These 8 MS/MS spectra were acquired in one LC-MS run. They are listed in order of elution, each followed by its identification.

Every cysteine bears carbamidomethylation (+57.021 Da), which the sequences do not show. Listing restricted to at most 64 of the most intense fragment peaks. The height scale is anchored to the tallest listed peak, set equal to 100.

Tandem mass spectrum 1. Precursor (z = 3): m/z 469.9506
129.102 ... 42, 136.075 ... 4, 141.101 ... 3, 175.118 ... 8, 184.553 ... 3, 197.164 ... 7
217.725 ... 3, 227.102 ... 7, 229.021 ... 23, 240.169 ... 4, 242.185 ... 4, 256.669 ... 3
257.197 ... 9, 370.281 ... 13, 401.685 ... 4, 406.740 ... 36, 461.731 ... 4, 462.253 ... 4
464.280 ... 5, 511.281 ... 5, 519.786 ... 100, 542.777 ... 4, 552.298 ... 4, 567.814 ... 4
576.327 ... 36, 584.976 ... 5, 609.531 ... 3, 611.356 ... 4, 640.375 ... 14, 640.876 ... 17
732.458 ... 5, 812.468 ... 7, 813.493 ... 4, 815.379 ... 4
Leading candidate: KKIPEPSPVTRR
Reliability: fairly high, 90%
Mods: none
Molecular formula: C62H110N20O17
Error: -4.1 ppm
Bonds covered: 5 of 11
Protein match: Kinesin-like protein KIF21A (KIF21A, Q7Z4S6)
Location: 1233-1244
Species: Homo sapiens
Marked peaks: 519.786 (y9 2+) | 129.102 (b2 2+) | 576.327 (y10 2+) | 406.740 (y7 2+) | 640.876 (y11 2+ M+1) | 640.375 (y11 2+) | 370.281 (b3) | 257.197 (b2) | 175.118 (y1) | 812.468 (y7) | 227.102 (internal-PE) | 464.280 (prec-NH3 3+) | 611.356 (y5-NH3) | 462.253 (y8-H2O 2+) | 242.185 (internal-KI) | 567.814 (y10-NH3 2+) | 240.169 (b2-NH3)

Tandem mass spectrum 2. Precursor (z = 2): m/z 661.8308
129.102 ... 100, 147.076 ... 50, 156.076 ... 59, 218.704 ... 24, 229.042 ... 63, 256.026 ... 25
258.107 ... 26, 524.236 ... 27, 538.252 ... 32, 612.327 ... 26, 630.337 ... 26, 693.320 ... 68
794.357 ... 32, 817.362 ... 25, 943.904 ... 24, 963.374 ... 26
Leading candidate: KADTLTPPEVDH
Reliability: fairly high, 90%
Mods: none
Molecular formula: C57H91N15O21
Error: -3.3 ppm
Bonds covered: 3 of 11
Protein match: Septin-4 (SEPTIN4, O43236)
Location: 290-301
Species: Homo sapiens
Marked peaks: 693.320 (y6) | 156.076 (y1) | 794.357 (y7) | 538.252 (internal-PPEVD) | 612.327 (b6-H2O) | 630.337 (b6)

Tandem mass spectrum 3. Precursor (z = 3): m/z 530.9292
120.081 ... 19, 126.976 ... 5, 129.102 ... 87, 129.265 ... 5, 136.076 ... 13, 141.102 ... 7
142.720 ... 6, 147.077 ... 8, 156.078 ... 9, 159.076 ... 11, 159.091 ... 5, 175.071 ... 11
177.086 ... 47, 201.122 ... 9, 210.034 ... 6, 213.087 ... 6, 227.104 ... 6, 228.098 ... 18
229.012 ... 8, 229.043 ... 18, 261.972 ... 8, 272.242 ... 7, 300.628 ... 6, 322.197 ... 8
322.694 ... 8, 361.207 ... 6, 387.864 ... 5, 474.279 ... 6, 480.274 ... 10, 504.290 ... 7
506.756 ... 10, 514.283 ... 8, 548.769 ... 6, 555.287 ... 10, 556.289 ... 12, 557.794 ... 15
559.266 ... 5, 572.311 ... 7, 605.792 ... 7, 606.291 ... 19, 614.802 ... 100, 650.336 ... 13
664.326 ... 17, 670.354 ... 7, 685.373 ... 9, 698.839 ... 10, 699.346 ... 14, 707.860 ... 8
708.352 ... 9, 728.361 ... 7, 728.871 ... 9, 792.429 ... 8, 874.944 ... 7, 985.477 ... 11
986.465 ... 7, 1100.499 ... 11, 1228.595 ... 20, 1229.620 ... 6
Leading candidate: KDVRWPTETDVSSA
Reliability: fairly high, 90%
Mods: none
Molecular formula: C68H107N19O25
Error: -1.7 ppm
Bonds covered: 5 of 13
Protein match: Microtubule-associated protein 4 (MAP4, P27816)
Location: 318-331
Species: Homo sapiens
Marked peaks: 614.802 (b10 2+) | 177.086 (y2) | 1228.595 (b10) | 606.291 (b10-NH3 2+) | 664.326 (b11 2+) | 699.346 (b12-NH3 2+) | 159.076 (y2-H2O) | 506.756 (b8 2+) | 698.839 (b12-H2O 2+) | 685.373 (b5) | 707.860 (b12 2+) | 605.792 (b10-H2O 2+) | 548.769 (b9-NH3 2+) | 227.104 (b2-NH3) | 159.091 (immonium W)

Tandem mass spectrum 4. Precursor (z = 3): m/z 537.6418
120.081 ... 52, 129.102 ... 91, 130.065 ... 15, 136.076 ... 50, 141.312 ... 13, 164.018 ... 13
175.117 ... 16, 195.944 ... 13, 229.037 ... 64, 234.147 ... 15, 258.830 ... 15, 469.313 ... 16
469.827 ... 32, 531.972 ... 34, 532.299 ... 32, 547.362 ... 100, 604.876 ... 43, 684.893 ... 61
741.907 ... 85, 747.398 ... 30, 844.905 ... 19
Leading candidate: KNCDGVPALVRLLR
Reliability: fairly high, 90%
Mods: only the fixed ones
Molecular formula: C69H123N23O19S
Error: -3.1 ppm
Bonds covered: 6 of 13
Protein match: Catenin delta-1 (CTNND1, O60716)
Location: 448-461
Species: Homo sapiens
Marked peaks: 547.362 (y10 2+) | 741.907 (y13 2+) | 684.893 (y12 2+) | 604.876 (y11 2+) | 531.972 (prec-NH3 3+) | 175.117 (y1) | 469.313 (y8 2+)

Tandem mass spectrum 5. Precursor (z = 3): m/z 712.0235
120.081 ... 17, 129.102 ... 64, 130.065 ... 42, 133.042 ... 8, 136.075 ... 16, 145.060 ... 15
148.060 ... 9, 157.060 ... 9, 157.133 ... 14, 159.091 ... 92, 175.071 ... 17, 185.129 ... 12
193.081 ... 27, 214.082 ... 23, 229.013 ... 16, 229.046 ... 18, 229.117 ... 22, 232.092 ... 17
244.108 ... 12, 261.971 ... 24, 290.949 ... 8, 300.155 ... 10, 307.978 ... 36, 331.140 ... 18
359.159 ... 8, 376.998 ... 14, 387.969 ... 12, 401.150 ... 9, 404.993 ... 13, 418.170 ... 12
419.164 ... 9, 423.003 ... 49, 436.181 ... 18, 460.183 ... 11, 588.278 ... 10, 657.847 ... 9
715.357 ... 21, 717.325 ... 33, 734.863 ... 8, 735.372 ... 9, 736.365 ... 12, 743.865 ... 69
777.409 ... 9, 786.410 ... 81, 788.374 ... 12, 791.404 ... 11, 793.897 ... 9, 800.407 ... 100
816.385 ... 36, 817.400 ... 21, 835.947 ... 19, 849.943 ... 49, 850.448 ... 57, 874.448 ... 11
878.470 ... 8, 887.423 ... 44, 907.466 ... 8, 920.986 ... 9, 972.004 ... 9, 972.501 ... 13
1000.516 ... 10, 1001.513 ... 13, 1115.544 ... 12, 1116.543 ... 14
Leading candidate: KLEECVRSIQADGLVWGSS
Reliability: fairly high, 90%
Mods: only the fixed ones
Molecular formula: C91H148N26O31S
Error: -1.8 ppm
Bonds covered: 6 of 18
Protein match: Elongation factor 1-beta (EEF1B2, P24534)
Location: 157-175
Species: Homo sapiens
Marked peaks: 800.407 (b14 2+) | 159.091 (immonium W) | 743.865 (b13 2+) | 850.448 (b15 2+ M+1) | 849.943 (b15 2+) | 193.081 (y2) | 715.357 (b12 2+) | 331.140 (internal-WGS) | 436.181 (y4) | 175.071 (y2-H2O) | 232.092 (y3-H2O) | 418.170 (y4-H2O) | 791.404 (b14-H2O 2+) | 657.847 (b11 2+) | 133.042 (immonium C(cam)) | 734.863 (b13-H2O 2+)

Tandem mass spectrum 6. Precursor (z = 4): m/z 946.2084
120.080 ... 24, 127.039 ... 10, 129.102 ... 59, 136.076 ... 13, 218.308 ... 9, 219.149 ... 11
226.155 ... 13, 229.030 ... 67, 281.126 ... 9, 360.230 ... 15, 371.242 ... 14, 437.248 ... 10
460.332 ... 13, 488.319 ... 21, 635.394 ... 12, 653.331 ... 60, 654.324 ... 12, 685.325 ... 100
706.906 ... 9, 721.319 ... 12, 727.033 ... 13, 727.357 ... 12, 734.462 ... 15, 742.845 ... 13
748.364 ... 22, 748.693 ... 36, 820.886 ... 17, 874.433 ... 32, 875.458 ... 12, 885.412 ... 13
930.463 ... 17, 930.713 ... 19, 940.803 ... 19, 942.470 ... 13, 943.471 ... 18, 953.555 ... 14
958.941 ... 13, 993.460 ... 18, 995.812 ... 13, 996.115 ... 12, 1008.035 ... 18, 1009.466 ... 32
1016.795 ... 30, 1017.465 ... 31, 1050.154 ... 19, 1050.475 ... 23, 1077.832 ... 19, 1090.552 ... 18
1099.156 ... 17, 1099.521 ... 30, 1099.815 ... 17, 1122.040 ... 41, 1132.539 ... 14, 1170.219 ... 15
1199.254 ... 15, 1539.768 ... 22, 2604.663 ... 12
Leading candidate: KFLVFVANFDENDPKTFEGVDPQTTSM(+15.99)RDVYR
Reliability: fairly high, 90%
Mods: oxidation on M27
Molecular formula: C169H253N43O54S
Error: -1.3 ppm
Bonds covered: 11 of 31
Protein match: Rab GDP dissociation inhibitor alpha (GDI1, P31150)
Location: 142-173
Species: Homo sapiens
Marked peaks: 685.325 (y11 2+) | 653.331 (y11-CH4SO 2+) | 1122.040 (y19 2+) | 748.693 (y19 3+ M+1) | 874.433 (b15-NH3 2+) | 1009.466 (y17 2+) | 1016.795 (y26 3+) | 120.080 (immonium F) | 748.364 (y19 3+) | 1539.768 (b13) | 488.319 (b4) | 820.886 (y14 2+) | 734.462 (b6) | 360.230 (internal-FLV) | 371.242 (b3-H2O) | 742.845 (y12 2+) | 885.412 (y15 2+) | 958.941 (y16 2+) | 136.076 (immonium Y) | 635.394 (b5) | 437.248 (y3)

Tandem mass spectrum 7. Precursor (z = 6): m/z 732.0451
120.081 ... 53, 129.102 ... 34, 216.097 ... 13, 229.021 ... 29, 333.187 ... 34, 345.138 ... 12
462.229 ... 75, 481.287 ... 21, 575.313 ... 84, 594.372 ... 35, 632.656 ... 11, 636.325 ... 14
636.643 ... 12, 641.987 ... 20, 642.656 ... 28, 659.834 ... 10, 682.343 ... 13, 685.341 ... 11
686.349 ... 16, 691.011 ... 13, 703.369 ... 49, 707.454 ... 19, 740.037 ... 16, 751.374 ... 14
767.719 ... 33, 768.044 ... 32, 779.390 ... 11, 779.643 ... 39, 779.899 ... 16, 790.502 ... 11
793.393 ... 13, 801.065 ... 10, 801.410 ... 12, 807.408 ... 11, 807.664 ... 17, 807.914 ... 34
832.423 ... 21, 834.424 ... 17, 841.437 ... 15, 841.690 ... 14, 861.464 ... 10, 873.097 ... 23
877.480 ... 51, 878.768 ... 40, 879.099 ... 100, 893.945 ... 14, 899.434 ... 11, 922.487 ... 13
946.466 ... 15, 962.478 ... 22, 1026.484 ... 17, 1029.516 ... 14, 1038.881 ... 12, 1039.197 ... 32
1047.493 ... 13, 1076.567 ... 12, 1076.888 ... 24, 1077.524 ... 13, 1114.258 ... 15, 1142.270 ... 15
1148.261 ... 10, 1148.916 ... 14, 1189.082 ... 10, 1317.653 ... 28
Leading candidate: KEPRWDQSTFIGRANHFFTVTDPRNILLTNEQLESAR
Reliability: fairly high, 90%
Mods: none
Molecular formula: C194H300N58O59
Error: +0.3 ppm
Bonds covered: 14 of 36
Protein match: Sideroflexin-1 (SFXN1, Q9H9B4)
Location: 12-48
Species: Homo sapiens
Marked peaks: 879.099 (b22 3+ M+1) | 575.313 (y5) | 462.229 (y4) | 120.081 (immonium F) | 877.480 (y15 2+) | 703.369 (y6) | 878.768 (b22 3+) | 594.372 (internal-PRNIL) | 333.187 (y3) | 1317.653 (b22 2+) | 962.478 (b16 2+) | 832.423 (y7) | 481.287 (internal-PRNI) | 641.987 (b16 3+) | 707.454 (internal-PRNILL) | 686.349 (y6-NH3) | 740.037 (b18 3+) | 1114.258 (b28 3+) | 946.466 (y8) | 893.945 (b15 2+) | 1029.516 (y9-H2O) | 1047.493 (y9) | 691.011 (b17 3+) | 216.097 (internal-QS) | 1076.567 (b27 3+) | 345.138 (internal-TNE) | 801.410 (b13 2+)

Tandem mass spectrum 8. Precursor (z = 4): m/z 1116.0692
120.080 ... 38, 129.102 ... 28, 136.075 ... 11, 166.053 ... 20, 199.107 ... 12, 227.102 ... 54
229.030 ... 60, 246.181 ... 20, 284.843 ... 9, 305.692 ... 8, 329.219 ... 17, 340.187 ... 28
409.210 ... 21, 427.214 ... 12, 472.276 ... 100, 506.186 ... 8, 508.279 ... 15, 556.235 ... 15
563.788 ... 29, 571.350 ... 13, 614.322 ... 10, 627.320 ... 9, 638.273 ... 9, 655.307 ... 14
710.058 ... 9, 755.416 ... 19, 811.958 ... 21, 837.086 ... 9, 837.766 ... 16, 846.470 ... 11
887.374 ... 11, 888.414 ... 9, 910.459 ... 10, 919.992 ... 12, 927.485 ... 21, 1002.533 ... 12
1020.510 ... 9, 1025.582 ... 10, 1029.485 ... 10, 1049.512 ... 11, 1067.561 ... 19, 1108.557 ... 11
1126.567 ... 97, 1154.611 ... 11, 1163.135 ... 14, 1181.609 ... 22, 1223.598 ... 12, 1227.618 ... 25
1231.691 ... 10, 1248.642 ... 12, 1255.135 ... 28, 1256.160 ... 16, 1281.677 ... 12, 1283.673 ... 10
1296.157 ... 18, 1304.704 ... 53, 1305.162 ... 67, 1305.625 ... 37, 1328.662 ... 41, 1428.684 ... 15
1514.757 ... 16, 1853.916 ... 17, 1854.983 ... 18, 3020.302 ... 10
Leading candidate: KVTPTKELQQENIISFFEDNFVPEISVTTPSQNEVPEVK
Reliability: fairly high, 90%
Mods: none
Molecular formula: C200H314N48O67
Error: -3.6 ppm
Bonds covered: 15 of 38
Protein match: Amphiphysin (AMPH, P49418)
Location: 308-346
Species: Homo sapiens
Marked peaks: 472.276 (y4) | 1126.567 (y10) | 227.102 (internal-PE) | 1328.662 (y12) | 120.080 (immonium F) | 563.788 (y10 2+) | 129.102 (y1-H2O) | 1255.135 (b21 2+) | 340.187 (internal-PEI) | 1227.618 (y11) | 1181.609 (b20 2+) | 927.485 (y17 2+) | 811.958 (b14 2+) | 246.181 (y2) | 755.416 (b13 2+) | 1296.157 (b22-NH3 2+) | 329.219 (b3) | 1853.916 (y17) | 1514.757 (y14) | 556.235 (internal-PSQNE) | 655.307 (internal-PSQNEV) | 571.350 (y5) | 919.992 (b16-H2O 2+) | 199.107 (internal-TP) | 1002.533 (b17 2+) | 1108.557 (y10-H2O) | 846.470 (b15-H2O 2+) | 1025.582 (b9) | 614.322 (y11 2+) | 837.086 (b21 3+) | 506.186 (internal-FEDN)

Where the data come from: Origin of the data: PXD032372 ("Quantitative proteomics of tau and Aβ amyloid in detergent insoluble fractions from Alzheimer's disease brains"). The sample was prepared from Homo sapiens. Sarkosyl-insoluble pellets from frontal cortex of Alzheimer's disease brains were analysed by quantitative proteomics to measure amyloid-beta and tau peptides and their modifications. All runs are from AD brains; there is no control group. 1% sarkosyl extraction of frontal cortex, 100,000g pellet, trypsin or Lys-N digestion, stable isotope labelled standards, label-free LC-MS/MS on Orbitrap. Conditions of this sample: material: frontal cortex; clinical group: Alzheimer's disease. enzyme=Lys-N. Instrument: Orbitrap Eclipse; fragmentation: HCD.